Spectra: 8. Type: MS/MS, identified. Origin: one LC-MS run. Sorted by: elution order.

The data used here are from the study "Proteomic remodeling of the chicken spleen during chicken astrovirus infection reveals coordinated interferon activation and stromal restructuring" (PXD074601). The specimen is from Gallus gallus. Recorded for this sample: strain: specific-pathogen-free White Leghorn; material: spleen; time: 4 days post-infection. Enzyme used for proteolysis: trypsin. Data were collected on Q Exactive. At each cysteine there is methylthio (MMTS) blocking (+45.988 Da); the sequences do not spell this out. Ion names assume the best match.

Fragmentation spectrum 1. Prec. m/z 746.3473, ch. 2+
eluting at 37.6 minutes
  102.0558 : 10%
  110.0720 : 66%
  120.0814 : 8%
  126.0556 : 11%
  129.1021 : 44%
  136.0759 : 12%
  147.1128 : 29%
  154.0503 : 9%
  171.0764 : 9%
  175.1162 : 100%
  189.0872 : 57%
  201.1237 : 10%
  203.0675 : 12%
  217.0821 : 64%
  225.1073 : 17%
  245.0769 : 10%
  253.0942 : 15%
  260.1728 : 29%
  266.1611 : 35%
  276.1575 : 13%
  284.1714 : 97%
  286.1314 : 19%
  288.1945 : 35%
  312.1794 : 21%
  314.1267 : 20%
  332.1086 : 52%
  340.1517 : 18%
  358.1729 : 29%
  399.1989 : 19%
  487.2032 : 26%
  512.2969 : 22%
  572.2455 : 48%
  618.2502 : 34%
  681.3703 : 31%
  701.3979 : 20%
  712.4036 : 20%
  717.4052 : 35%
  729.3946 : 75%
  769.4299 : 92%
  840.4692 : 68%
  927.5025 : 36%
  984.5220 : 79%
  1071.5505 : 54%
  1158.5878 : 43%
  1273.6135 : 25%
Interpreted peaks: 102.0558 = imm. E | 110.0720 = imm. H | 175.1162 = y1 | 189.0872 = a2 | 201.1237 = int LS | 203.0675 = int DS | 217.0821 = b2 | 245.0769 = int ED | 312.1794 = y2 | 332.1086 = b3 | 512.2969 = y4 | 712.4036 = y6 | 769.4299 = y7 | 840.4692 = y8 | 927.5025 = y9 | 984.5220 = y10 | 1071.5505 = y11 | 1158.5878 = y12 | 1273.6135 = y13
Potential peptides:
1. SEDSSGSAGLSSLHR at M+2: 0.99
Intensity explained: 53%
Species: Gallus gallus
Observed mass: 1490.680 Da (M+2 peak)

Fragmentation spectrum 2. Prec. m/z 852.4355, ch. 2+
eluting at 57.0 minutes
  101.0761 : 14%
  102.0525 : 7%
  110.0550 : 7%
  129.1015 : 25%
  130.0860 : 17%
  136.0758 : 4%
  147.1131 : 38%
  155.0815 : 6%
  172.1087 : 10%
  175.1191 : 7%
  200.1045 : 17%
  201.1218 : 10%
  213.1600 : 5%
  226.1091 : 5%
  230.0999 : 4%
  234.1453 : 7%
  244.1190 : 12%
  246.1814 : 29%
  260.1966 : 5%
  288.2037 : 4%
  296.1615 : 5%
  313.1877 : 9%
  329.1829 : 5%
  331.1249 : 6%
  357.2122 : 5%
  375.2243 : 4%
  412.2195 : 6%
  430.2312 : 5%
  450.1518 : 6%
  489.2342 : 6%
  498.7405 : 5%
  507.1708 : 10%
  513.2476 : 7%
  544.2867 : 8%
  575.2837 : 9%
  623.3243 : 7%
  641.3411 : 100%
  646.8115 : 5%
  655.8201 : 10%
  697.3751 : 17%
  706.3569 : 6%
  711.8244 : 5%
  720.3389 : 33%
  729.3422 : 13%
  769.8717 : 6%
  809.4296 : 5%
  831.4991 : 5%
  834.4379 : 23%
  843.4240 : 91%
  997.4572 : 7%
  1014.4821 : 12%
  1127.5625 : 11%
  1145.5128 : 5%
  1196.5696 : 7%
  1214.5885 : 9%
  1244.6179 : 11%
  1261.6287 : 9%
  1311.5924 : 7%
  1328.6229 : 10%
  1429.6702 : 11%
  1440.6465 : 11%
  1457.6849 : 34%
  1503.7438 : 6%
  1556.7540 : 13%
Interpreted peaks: 129.1015 = y1-H2O | 130.0860 = y1-NH3 | 147.1131 = y1 | 172.1087 = a2 | 200.1045 = b2 | 201.1218 = int LS | 246.1814 = y2 | 296.1615 = b3-NH3 | 313.1877 = b3 | 331.1249 = int SNE | 357.2122 = y3-H2O | 375.2243 = y3 | 498.7405 = b9-H2O^2 | 655.8201 = b12-H2O^2 | 720.3389 = b13-H2O^2 | 729.3422 = b13^2 | 769.8717 = b14-H2O^2 | 843.4240 = prec-NH3^2 | 997.4572 = b9-NH3 | 1014.4821 = b9 | 1127.5625 = b10 | 1196.5696 = b11-H2O | 1214.5885 = b11 | 1244.6179 = y11-NH3 | 1261.6287 = y11 | 1311.5924 = b12-NH3 | 1328.6229 = b12 | 1440.6465 = b13-NH3 | 1457.6849 = b13 | 1503.7438 = y13 | 1556.7540 = b14
Potential peptides:
1. QALESERAELSNEVK at M+1: 0.99
Intensity explained: 59%
Species: Gallus gallus
Observed mass: 1702.856 Da (M+1 peak)

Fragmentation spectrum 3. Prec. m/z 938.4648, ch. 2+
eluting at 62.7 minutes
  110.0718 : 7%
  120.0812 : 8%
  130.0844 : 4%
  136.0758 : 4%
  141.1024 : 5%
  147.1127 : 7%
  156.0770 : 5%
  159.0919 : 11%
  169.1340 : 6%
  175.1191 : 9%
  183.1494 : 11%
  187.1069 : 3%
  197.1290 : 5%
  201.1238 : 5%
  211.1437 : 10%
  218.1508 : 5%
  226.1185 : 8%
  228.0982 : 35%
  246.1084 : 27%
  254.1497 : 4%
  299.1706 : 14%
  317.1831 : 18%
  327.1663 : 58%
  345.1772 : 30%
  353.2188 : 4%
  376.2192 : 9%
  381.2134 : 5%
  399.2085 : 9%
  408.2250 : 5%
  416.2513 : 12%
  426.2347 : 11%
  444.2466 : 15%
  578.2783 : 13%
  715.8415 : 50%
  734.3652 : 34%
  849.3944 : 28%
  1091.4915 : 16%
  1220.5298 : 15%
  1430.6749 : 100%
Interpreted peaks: 130.0844 = y1-NH3 | 147.1127 = y1 | 169.1340 = int VP-CO | 183.1494 = int PL-CO | 187.1069 = int SV | 197.1290 = int VP | 201.1238 = y2-NH3 | 211.1437 = int PL | 218.1508 = y2 | 228.0982 = b3-H2O | 246.1084 = b3 | 317.1831 = a4 | 327.1663 = b4-H2O | 345.1772 = b4 | 376.2192 = y4 | 416.2513 = a5 | 426.2347 = b5-H2O | 444.2466 = b5 | 578.2783 = y6 | 715.8415 = y14^2 | 734.3652 = y8 | 849.3944 = y9 | 1091.4915 = y11 | 1220.5298 = y12 | 1430.6749 = y14
Potential peptides:
1. TGSVVPLENQN(deam)GVSDSAAK at M+2: 0.90
Intensity explained: 84%
Species: Gallus gallus
Observed mass: 1874.915 Da (M+2 peak)

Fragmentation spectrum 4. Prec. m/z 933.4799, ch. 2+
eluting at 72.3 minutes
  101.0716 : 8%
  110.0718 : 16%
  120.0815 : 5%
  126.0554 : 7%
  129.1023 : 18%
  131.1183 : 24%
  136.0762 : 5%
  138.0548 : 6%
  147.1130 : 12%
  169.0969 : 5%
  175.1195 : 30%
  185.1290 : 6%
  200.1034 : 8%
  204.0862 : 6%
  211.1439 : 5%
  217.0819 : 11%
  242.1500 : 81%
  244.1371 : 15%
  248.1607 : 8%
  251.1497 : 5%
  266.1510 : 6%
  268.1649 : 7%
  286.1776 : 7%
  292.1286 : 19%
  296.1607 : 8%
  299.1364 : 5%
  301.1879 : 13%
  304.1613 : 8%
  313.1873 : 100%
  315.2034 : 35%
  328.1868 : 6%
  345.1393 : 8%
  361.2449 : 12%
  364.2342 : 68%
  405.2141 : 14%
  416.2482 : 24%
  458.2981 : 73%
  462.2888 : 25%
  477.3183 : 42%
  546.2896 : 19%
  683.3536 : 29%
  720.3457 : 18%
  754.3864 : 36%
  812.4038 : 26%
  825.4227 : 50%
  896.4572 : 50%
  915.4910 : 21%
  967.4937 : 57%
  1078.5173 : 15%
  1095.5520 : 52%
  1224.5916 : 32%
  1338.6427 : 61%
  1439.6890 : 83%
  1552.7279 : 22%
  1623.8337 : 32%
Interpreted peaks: 101.0716 = imm. Q | 110.0718 = imm. H | 175.1195 = y1 | 185.1290 = int AL | 200.1034 = int QA | 242.1500 = b2 | 268.1649 = int ALT-H2O | 286.1776 = int ALT | 296.1607 = b3-NH3 | 304.1613 = y2 | 313.1873 = b3 | 345.1393 = int TNE | 546.2896 = y4 | 683.3536 = y5 | 720.3457 = y13^2 | 754.3864 = y6 | 812.4038 = y15^2 | 825.4227 = y7 | 896.4572 = y8 | 967.4937 = y9 | 1078.5173 = y10-NH3 | 1095.5520 = y10 | 1224.5916 = y11 | 1338.6427 = y12 | 1439.6890 = y13
Potential peptides:
1. LQALTNEQAAAAHELER at M+1: 0.99
Intensity explained: 60%
Species: Gallus gallus
Observed mass: 1864.945 Da (M+1 peak)

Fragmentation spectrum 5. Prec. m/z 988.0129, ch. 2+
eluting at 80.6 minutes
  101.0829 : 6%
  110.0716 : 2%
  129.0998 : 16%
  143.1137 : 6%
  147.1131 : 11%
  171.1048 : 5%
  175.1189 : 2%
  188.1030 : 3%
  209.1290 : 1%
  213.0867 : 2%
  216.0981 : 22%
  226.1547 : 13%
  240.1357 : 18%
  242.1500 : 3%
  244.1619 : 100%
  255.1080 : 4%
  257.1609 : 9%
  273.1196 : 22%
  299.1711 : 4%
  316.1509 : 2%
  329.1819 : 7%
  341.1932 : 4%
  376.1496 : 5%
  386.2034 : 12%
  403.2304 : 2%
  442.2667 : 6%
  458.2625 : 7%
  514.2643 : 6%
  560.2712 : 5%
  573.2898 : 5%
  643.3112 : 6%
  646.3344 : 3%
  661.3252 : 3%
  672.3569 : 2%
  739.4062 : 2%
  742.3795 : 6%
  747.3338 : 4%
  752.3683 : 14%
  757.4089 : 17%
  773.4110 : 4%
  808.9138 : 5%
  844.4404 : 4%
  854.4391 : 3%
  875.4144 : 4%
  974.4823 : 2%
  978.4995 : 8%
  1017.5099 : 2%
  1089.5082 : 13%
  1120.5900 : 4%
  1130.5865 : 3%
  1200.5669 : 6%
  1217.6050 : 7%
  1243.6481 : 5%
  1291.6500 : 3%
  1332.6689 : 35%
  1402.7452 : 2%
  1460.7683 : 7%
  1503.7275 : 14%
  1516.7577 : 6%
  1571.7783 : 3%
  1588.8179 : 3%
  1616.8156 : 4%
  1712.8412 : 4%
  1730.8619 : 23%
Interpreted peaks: 147.1131 = y1 | 188.1030 = a2 | 213.0867 = int PD | 216.0981 = b2 | 226.1547 = y2-H2O | 242.1500 = int IQ | 244.1619 = y2 | 255.1080 = b3-H2O | 257.1609 = int QK | 273.1196 = b3 | 299.1711 = int GIQ | 316.1509 = int TVD | 376.1496 = int PDY | 386.2034 = b4 | 458.2625 = y4 | 514.2643 = b5 | 560.2712 = int PDYLA | 573.2898 = y5 | 672.3569 = y6 | 739.4062 = b7 | 773.4110 = y7 | 844.4404 = y8 | 854.4391 = b8 | 978.4995 = prec-H2O^2 | 1017.5099 = b9 | 1120.5900 = y10 | 1130.5865 = b10 | 1217.6050 = y11-H2O | 1332.6689 = y12 | 1460.7683 = y13 | 1516.7577 = b14 | 1571.7783 = y14-NH3 | 1588.8179 = y14 | 1712.8412 = b16-H2O | 1730.8619 = b16
Potential peptides:
1. NTGIQKPDYLATVDVDPK at M+1: 0.99
Intensity explained: 65%
Species: Gallus gallus
Observed mass: 1974.011 Da (M+1 peak)

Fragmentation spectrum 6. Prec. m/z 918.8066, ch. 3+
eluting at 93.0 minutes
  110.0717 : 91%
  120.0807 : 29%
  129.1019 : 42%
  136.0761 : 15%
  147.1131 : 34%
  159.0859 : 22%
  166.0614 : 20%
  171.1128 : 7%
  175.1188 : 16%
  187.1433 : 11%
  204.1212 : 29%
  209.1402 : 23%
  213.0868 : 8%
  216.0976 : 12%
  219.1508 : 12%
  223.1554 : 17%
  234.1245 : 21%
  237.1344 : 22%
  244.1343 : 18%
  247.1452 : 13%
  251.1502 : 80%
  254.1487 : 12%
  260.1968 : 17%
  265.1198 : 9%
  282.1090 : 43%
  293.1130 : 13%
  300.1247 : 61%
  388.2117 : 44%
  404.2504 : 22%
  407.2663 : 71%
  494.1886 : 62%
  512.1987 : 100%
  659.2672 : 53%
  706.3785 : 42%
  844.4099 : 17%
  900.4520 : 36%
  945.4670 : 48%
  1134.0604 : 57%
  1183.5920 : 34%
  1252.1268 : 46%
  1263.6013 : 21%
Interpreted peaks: 110.0717 = imm. H | 129.1019 = y1-H2O | 147.1131 = y1 | 223.1554 = a2 | 251.1502 = b2 | 388.2117 = b3 | 404.2504 = y4 | 844.4099 = y8 | 945.4670 = y9 | 1134.0604 = y21^2 | 1183.5920 = y22^2 | 1252.1268 = y23^2
Potential peptides:
1. LHHVSGLAWLDEHTLVTTSHDASVK at M+1: 0.90
Intensity explained: 39%
Species: Gallus gallus
Observed mass: 2753.398 Da (M+1 peak)

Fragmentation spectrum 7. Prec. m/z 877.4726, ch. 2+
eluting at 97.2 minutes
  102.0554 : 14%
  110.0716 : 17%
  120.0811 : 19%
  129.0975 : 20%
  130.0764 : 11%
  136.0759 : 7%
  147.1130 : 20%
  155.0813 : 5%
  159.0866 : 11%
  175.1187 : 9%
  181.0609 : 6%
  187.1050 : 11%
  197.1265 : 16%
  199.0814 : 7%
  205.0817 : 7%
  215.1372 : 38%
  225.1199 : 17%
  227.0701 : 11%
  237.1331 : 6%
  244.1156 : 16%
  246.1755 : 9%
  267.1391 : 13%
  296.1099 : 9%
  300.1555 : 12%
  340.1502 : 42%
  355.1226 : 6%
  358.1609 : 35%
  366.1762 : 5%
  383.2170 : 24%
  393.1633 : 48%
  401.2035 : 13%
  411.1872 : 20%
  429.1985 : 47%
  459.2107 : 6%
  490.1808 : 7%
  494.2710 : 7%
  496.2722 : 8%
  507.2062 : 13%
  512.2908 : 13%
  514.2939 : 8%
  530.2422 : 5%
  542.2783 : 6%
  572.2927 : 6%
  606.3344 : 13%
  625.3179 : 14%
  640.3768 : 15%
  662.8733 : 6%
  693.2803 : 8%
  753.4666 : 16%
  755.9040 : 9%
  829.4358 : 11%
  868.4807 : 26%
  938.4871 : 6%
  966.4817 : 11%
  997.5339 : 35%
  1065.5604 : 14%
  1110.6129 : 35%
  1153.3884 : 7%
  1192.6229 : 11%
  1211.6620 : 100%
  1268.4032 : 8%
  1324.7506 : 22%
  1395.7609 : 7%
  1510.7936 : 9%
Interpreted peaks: 102.0554 = a1 | 110.0716 = imm. H | 147.1130 = y1 | 215.1372 = a2 | 225.1199 = b2-H2O | 237.1331 = int HV | 300.1555 = int LDA | 340.1502 = b3-H2O | 358.1609 = b3 | 366.1762 = int EHV | 401.2035 = a4 | 411.1872 = b4-H2O | 429.1985 = b4 | 459.2107 = int TLED | 494.2710 = y4-H2O | 512.2908 = y4 | 542.2783 = b5 | 606.3344 = y10^2 | 625.3179 = b6-H2O | 640.3768 = y5 | 662.8733 = y11^2 | 753.4666 = y6 | 755.9040 = y13^2 | 868.4807 = y7 | 997.5339 = y8 | 1110.6129 = y9 | 1211.6620 = y10 | 1324.7506 = y11 | 1395.7609 = y12 | 1510.7936 = y13
Potential peptides:
1. ELDAITLEDIKEHVK at M+1: 0.99
Intensity explained: 62%
Observed mass: 1752.931 Da (M+1 peak)

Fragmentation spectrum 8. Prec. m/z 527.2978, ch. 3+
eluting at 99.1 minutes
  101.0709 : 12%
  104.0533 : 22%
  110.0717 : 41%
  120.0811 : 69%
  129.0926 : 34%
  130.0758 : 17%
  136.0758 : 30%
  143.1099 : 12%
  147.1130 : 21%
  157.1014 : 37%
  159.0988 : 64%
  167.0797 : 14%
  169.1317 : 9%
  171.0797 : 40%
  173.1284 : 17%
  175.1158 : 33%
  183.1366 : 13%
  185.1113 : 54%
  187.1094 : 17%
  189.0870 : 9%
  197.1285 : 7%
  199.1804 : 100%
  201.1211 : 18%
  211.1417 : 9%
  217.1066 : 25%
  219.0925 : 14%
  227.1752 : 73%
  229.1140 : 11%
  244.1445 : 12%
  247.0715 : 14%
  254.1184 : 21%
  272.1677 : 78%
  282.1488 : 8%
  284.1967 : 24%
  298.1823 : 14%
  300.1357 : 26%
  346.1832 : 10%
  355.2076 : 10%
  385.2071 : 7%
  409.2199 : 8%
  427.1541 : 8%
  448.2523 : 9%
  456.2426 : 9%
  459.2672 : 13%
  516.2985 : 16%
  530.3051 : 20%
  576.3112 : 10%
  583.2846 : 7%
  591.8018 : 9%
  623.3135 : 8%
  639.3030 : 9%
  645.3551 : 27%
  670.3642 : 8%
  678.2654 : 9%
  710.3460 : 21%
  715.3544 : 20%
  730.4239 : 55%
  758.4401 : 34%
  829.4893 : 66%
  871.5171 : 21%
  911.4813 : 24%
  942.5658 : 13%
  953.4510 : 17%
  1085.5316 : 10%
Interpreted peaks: 104.0533 = imm. M | 110.0717 = imm. H | 147.1130 = y1 | 199.1804 = a2 | 201.1211 = y2-NH3 | 227.1752 = b2 | 284.1967 = b3 | 355.2076 = y3 | 385.2071 = int LPSS | 456.2426 = y9^2 | 583.2846 = y12-NH3^2 | 591.8018 = y12^2 | 715.3544 = y7 | 911.4813 = y9 | 1085.5316 = y11
Potential peptides:
1. LLGLPSSPVASAMHAK at M+1: 0.99
Intensity explained: 26%
Species: Gallus gallus
Observed mass: 1578.872 Da (M+1 peak)